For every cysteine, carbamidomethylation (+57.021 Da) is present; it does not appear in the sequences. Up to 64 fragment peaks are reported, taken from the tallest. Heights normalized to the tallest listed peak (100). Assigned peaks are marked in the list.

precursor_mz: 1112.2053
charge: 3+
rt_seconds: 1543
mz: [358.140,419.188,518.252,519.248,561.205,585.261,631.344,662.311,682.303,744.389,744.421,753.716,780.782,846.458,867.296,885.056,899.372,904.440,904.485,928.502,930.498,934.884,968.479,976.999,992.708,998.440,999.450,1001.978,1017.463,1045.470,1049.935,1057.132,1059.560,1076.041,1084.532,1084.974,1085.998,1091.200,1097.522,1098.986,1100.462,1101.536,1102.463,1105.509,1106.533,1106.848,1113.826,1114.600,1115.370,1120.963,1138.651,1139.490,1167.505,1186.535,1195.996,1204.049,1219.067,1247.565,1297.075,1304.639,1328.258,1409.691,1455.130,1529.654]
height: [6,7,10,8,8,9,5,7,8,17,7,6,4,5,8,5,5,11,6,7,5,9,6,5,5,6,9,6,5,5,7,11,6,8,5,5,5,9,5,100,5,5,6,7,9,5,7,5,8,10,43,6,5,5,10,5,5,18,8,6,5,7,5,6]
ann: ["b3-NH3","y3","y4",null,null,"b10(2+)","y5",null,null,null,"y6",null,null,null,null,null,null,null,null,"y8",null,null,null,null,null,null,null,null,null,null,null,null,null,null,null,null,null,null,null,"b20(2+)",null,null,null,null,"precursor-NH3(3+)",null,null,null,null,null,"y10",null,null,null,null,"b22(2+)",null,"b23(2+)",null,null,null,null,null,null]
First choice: NM(ox)ISDHDLNLVDGGEDNQNVPLSPLLVEDR (probable, 90%)
Mods: oxidation on M2 | Formula: C139H224N40O53S | Theoretical neutral mass: 3333.5783 Da | Error: +4.7 ppm | Bonds covered: 8 of 29 | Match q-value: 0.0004 | Precursor neutral mass: 3333.594 Da

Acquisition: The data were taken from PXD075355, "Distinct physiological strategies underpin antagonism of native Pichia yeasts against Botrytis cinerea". Species in the dataset: Pichia kudriavzevii and Pichia kluyveri. The study examines the physiological strategies by which native Pichia yeasts antagonise the grey mould fungus Botrytis cinerea. Proteomes of Pichia kluyveri and Pichia kudriavzevii grown in mono-culture were profiled by label-free proteomics; only one run per species is deposited here. Enzyme used for proteolysis: trypsin. The experiment used timsTOF Pro as its mass spectrometer.